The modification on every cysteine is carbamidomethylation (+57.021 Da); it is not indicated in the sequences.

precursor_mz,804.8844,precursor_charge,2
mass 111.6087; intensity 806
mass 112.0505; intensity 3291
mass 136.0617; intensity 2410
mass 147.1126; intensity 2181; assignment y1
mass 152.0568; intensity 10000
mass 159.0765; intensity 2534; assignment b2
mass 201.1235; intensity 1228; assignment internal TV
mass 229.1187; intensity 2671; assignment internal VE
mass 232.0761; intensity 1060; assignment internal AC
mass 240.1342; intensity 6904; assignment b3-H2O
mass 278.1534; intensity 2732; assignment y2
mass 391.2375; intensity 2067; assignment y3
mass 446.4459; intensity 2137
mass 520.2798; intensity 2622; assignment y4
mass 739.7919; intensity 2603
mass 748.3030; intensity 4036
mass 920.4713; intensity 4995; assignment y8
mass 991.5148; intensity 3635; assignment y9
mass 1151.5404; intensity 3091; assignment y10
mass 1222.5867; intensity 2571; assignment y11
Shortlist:
- GTVEACASAEIEIMK [99%]
Modifications: only the fixed ones; Formula: C66H113N17O25S2; Precursor mass error: +0.5 ppm; Share of listed intensity explained: 60%; Bonds covered: 9 of 14; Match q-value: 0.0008; Order not fixed by the main ion series: G1-T2, V3-E4, S8-I11

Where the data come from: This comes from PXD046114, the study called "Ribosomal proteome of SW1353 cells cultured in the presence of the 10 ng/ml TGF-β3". Sample source (organism): Homo sapiens. Recorded for this sample: strain: SW1353; material: isolated ribosomes (cytoplasmic fraction); treatment: TGF-beta3; dose: 10 ng/ml; time: 3 days; medium: DMEM high glucose with 10% fetal calf serum; extract: sucrose cushion ribosome pellet. Proteolysis was carried out with trypsin. Instrument of acquisition: Q Exactive HF.